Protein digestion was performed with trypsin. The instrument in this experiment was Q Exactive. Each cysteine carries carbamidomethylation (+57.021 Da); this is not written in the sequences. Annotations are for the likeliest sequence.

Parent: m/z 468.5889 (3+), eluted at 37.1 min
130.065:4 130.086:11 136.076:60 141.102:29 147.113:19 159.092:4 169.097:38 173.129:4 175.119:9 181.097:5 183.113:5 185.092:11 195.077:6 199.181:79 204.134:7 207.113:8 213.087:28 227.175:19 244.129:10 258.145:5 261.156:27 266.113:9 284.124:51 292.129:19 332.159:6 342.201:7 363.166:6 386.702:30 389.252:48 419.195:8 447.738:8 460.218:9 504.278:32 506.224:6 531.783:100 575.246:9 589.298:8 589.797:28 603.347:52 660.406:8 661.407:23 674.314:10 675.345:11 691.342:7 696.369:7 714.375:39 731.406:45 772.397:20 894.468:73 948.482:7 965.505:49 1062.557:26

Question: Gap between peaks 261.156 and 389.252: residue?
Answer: A residue mass of 128.095, that of lysine (K), matches the observed gap of 128.096.

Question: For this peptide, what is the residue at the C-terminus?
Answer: Lysine, i.e. K.

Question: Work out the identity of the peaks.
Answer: 147.113 is y1, 204.134 is y2, 261.156 is y3, 389.252 is y4, 504.278 is y5, 603.347 is y6, 731.406 is y7, 894.468 is y8, 447.738 is y8++, 965.505 is y9, 1062.557 is y10, 531.783 is y10++, 589.298 is y11++, 227.175 is b2, 342.201 is b3, 130.086 is y1-NH3, 244.129 is y3-NH3, 714.375 is y7-NH3, 948.482 is y9-NH3, 199.181 is a2, 141.102 is int PA-CO, 169.097 is int PA, 185.092 is int DP-CO, 213.087 is int DP, 284.124 is int DPA, 292.129 is int YQ, 332.159 is int PAY, 363.166 is int AYQ, 460.218 is int PAYQ, 506.224 is int YQVD, 674.314 is int PAYQVD, 136.076 is imm Y

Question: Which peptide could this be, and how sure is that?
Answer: ILDPAYQVDKGGK - 0.99

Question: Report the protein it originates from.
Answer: Myosin-binding protein C, slow-type (Mybpc1, A0A571BEN1), residues 244 to 256.

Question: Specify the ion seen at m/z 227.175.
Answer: You are looking at b2 at m/z 227.175, which corresponds to the first 2 residues (IL), charge 1+.

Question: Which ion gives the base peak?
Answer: You are looking at y10++ at m/z 531.783, which corresponds to the last 10 residues (PAYQVDKGGK), charge 2+.

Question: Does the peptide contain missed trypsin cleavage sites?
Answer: The peptide has 1, after K10.